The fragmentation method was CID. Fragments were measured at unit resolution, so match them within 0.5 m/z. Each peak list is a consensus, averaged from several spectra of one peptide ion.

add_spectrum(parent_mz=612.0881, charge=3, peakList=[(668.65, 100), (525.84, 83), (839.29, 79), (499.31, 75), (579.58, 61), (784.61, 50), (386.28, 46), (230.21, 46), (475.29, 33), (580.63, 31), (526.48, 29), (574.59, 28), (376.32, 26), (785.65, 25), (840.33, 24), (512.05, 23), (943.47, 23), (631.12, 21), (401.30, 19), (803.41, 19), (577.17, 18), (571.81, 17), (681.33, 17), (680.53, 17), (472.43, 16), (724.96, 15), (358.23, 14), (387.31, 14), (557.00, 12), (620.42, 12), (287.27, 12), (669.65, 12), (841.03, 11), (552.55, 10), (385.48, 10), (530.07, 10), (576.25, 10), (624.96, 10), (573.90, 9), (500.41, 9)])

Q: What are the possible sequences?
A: (tmt)-GVLPPK(tmt)PIVVK(tmt)
Reliability: confident, 99%

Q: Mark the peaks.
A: {"y8(2+)": 668.65, "b6(2+)": 525.84, "b3": 499.31, "y5": 784.61, "b2": 386.28, "y2": 475.29, "b7(2+)": 574.59, "y1": 376.32, "y5 iso1": 785.65, "b8(2+)": 631.12, "y6(2+)": 571.81, "b9(2+)": 680.53, "y9(2+)": 724.96, "a2 or y1-H2O": 358.23, "b2 iso1": 387.31, "y7(2+)": 620.42, "b1": 287.27, "b3 iso1": 500.41}